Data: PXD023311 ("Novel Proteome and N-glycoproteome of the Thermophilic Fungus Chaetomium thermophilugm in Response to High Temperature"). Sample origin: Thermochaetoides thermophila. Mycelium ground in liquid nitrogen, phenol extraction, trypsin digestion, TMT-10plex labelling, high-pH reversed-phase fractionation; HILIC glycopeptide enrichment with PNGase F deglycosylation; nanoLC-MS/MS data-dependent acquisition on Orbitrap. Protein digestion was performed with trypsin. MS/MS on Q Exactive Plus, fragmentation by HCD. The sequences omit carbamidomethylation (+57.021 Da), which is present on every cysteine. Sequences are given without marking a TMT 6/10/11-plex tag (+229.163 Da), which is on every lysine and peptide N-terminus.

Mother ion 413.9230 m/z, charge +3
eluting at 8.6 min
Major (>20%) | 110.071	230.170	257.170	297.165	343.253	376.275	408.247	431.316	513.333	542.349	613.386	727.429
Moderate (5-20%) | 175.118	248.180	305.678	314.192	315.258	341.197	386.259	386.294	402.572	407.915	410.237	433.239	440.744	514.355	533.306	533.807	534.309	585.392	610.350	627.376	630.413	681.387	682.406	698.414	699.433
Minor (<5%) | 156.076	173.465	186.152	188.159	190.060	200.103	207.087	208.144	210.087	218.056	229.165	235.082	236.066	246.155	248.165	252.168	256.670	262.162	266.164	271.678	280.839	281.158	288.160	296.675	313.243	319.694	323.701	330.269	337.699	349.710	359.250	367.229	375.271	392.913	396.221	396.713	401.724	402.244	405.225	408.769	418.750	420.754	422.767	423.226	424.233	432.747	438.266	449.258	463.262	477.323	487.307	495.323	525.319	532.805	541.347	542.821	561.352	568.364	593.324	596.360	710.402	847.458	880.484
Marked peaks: 376.28 -> y1, 230.17 -> intact tag, 542.35 -> b3, 110.07 -> imm(H), 257.17 -> y2²⁺, 408.25 -> precursor-NH3³⁺, 513.33 -> y2, 613.39 -> b4, 727.43 -> b5, 343.25 -> b1, 627.38 -> y3, 514.36 -> a3, 315.26 -> a1, 699.43 -> a5, 610.35 -> y3-NH3, 585.39 -> a4, 305.68 -> y3-NH3²⁺, 681.39 -> y4-NH3, 698.41 -> y4, 341.20 -> y4-NH3²⁺, 440.74 -> y6-NH3²⁺, 407.92 -> precursor-H2O³⁺, 386.29 -> a2, 314.19 -> y3²⁺, 449.26 -> y6²⁺, 710.40 -> b5-NH3, 200.10 -> internal AQ, 432.75 -> b6²⁺, 359.25 -> y1-NH3, 405.23 -> y5-NH3²⁺, 880.48 -> y6-NH3, 596.36 -> b4-NH3, 349.71 -> y4²⁺, 424.23 -> b6-NH3²⁺, 847.46 -> b6-NH3, 495.32 -> y2-H2O, 525.32 -> b3-NH3
Candidate: LAQANHK
ID confidence: 0.95
Mods: only the fixed ones | Molecular formula: C49[13C]8H96N14[15N]2O14 | Monoisotopic mass: 1238.7501 Da | Precursor mass error: -2.4 ppm | Share of listed intensity explained: 70% | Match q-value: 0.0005 | Protein: Kinesin-like protein (CTHT_0034320, G0S663) | Taxon: Chaetomium thermophilum